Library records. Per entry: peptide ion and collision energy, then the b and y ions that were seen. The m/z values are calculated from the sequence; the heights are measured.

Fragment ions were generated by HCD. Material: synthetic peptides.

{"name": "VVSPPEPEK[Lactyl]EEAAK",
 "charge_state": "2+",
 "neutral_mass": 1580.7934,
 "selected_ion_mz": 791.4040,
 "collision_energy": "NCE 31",
 "ions": [[147.113,112,"y1"],[199.144,117,"b2"],[218.150,43,"y2"],[286.176,71,"b3"],[289.187,24,"y3"],[418.230,5,"y4"],[487.245,42,"y8 2+"],[600.293,149,"y10 2+"],[648.820,1000,"y11 2+"],[692.336,43,"y12 2+"],[706.377,4,"b7"],[747.388,39,"y6"],[973.484,218,"y8"],[1035.536,6,"b9"],[1102.526,16,"y9"],[1164.578,6,"b10"],[1199.579,242,"y10"],[1296.632,60,"y11"],[1383.664,70,"y12"]]}

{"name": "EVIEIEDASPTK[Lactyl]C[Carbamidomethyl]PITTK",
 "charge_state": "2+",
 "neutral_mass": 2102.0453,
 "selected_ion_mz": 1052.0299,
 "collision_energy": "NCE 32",
 "ions": [[147.113,190,"y1"],[229.118,731,"b2"],[248.160,84,"y2"],[342.202,252,"b3"],[349.208,160,"y3"],[471.245,1000,"b4"],[559.345,750,"y5"],[584.329,243,"b5"],[713.372,127,"b6"],[772.861,144,"b13 2+"],[828.399,119,"b7"],[899.436,52,"b8"],[986.468,97,"b9"],[1275.661,28,"y11"],[1641.768,25,"b14"]]}

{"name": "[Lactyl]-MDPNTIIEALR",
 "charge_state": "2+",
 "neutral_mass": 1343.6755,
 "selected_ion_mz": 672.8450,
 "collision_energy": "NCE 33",
 "ions": [[175.119,436,"y1"],[288.203,149,"y2"],[359.240,172,"y3"],[488.283,354,"y4"],[513.801,288,"y9 2+"],[601.367,845,"y5"],[714.451,393,"y6"],[815.499,381,"y7"],[929.541,215,"y8"],[1026.594,1000,"y9"],[1141.621,618,"y10"]]}

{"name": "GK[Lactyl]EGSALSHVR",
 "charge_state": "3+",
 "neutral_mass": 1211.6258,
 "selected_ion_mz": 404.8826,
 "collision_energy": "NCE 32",
 "ions": [[175.119,729,"y1"],[206.127,59,"y3 2+"],[249.643,111,"y4 2+"],[258.145,439,"b2"],[274.187,209,"y2"],[306.185,130,"y5 2+"],[341.703,156,"y6 2+"],[385.219,117,"y7 2+"],[387.187,146,"b3"],[411.246,260,"y3"],[413.730,344,"y8 2+"],[478.251,360,"y9 2+"],[498.278,1000,"y4"],[519.764,11,"b10 2+"],[578.309,7,"y10 2+"],[602.278,35,"b6"],[611.362,344,"y5"],[682.399,147,"y6"],[769.432,84,"y7"],[826.453,27,"y8"]]}

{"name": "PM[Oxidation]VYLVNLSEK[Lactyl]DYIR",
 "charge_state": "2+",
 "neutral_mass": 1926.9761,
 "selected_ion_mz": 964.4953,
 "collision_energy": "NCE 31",
 "ions": [[175.119,525,"y1"],[245.095,1000,"b2"],[288.203,436,"y2"],[344.164,537,"b3"],[451.266,369,"y3"],[507.227,219,"b4"],[548.288,40,"y8 2+"],[566.293,107,"y4"],[620.311,199,"b5"],[719.380,59,"b6"],[766.409,161,"y5"],[833.423,17,"b7"],[895.452,37,"y6"],[946.507,27,"b8"],[982.484,311,"y7"],[1095.568,151,"y8"],[1209.611,373,"y9"],[1308.679,524,"y10"],[1421.763,141,"y11"],[1477.724,19,"b12"],[1584.827,287,"y12"],[1683.895,94,"y13"]]}

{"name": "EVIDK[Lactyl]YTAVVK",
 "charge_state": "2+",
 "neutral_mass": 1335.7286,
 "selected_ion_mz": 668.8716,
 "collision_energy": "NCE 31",
 "ions": [[147.113,231,"y1"],[229.118,1000,"b2"],[246.181,69,"y2"],[345.250,59,"y3"],[416.287,71,"y4"],[440.761,22,"y7 2+"],[461.232,57,"b7 2+"],[498.274,51,"y8 2+"],[517.334,104,"y5"],[554.816,83,"y9 2+"],[604.350,19,"y10 2+"],[680.398,192,"y6"],[820.409,20,"b6"],[880.514,178,"y7"],[992.494,20,"b8"],[995.541,302,"y8"],[1091.562,20,"b9"],[1108.625,156,"y9"]]}

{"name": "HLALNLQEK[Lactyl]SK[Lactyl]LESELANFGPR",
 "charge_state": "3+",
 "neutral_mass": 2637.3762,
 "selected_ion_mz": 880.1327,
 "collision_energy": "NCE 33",
 "ions": [[175.119,238,"y1"],[251.150,201,"b2"],[272.172,534,"y2"],[322.187,94,"b3"],[329.193,427,"y3"],[435.271,123,"b4"],[476.262,248,"y4"],[549.314,247,"b5"],[590.305,442,"y5"],[661.342,696,"y6"],[662.398,263,"b6"],[703.886,64,"b11 2+"],[774.426,648,"y7"],[790.457,284,"b7"],[903.468,431,"y8"],[919.500,395,"b8"],[990.500,1000,"y9"],[1119.543,995,"y10"],[1206.648,510,"b10"],[1232.627,697,"y11"],[1232.640,697,"b21 2+"],[1406.764,262,"b11"],[1432.743,149,"y12"],[1519.775,223,"y13"]]}

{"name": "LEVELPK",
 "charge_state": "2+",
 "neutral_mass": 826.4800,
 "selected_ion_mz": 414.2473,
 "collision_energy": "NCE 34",
 "ions": [[147.113,141,"y1"],[243.134,197,"b2"],[244.166,1000,"y2"],[293.184,3,"y5 2+"],[342.202,28,"b3"],[357.250,101,"y3"],[471.245,33,"b4"],[486.292,40,"y4"],[585.361,159,"y5"],[714.403,136,"y6"]]}

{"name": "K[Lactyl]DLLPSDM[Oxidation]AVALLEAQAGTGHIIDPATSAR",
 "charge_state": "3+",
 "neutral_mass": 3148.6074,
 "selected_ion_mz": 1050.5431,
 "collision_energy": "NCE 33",
 "ions": [[175.119,62,"y1"],[316.150,489,"b2"],[333.188,27,"y3"],[429.234,1000,"b3"],[434.236,21,"y4"],[540.793,9,"y10 2+"],[542.318,74,"b4"],[602.326,855,"y6"],[615.308,10,"b11 2+"],[683.857,18,"y14 2+"],[717.353,119,"y7"],[747.887,10,"y15 2+"],[783.405,29,"y16 2+"],[830.437,114,"y8"],[847.926,40,"y17 2+"],[904.469,43,"y18 2+"],[943.521,71,"y9"],[961.010,30,"y19 2+"],[996.529,70,"y20 2+"],[1046.063,38,"y21 2+"],[1080.580,48,"y10"],[1081.582,35,"y22 2+"],[1137.601,64,"y11"],[1238.649,31,"y12"],[1295.670,156,"y13"],[1304.655,151,"y26 2+"],[1361.197,15,"y27 2+"],[1366.707,115,"y14"],[1494.766,58,"y15"],[1565.803,75,"y16"],[1694.846,76,"y17"],[1807.930,53,"y18"],[1921.014,29,"y19"],[1992.051,39,"y20"]]}

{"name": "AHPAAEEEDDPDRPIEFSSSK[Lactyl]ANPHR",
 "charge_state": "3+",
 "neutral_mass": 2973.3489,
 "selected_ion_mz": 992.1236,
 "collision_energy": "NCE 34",
 "ions": [[175.119,238,"y1"],[209.103,999,"b2"],[306.156,50,"b3"],[377.193,51,"b4"],[409.231,60,"y3"],[849.440,328,"y14 2+"],[955.479,1000,"y16 2+"],[1012.993,136,"y17 2+"],[1299.589,124,"y22 2+"],[1335.107,58,"y23 2+"],[1383.634,604,"y24 2+"],[1541.771,60,"y13"]]}

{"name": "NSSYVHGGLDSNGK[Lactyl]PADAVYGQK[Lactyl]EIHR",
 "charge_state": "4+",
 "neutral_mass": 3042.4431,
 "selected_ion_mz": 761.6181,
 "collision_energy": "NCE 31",
 "ions": [[175.119,379,"y1"],[202.082,124,"b2"],[289.114,9,"b3"],[312.178,162,"y2"],[368.193,11,"y8 3+"],[441.743,23,"y6 2+"],[452.178,191,"b4"],[470.254,39,"y7 2+"],[519.267,179,"y13 3+"],[529.246,8,"b15 3+"],[551.786,74,"y8 2+"],[554.305,75,"y4"],[601.320,18,"y9 2+"],[616.271,90,"b12 2+"],[636.838,64,"y10 2+"],[644.781,23,"b13 2+"],[688.305,10,"b6"],[694.352,7,"y11 2+"],[702.324,63,"b20 3+"],[729.870,55,"y12 2+"],[745.326,21,"b7"],[754.421,29,"y5"],[778.397,1000,"y13 2+"],[802.348,8,"b8"],[882.479,38,"y6"],[906.966,12,"y15 2+"],[939.501,263,"y7"],[1007.503,14,"y17 2+"],[1030.459,48,"b10"],[1102.564,290,"y8"],[1117.491,33,"b11"],[1201.632,61,"y9"],[1272.670,48,"y10"],[1288.555,136,"b13"],[1296.644,106,"y23 2+"],[1488.671,53,"b14"]]}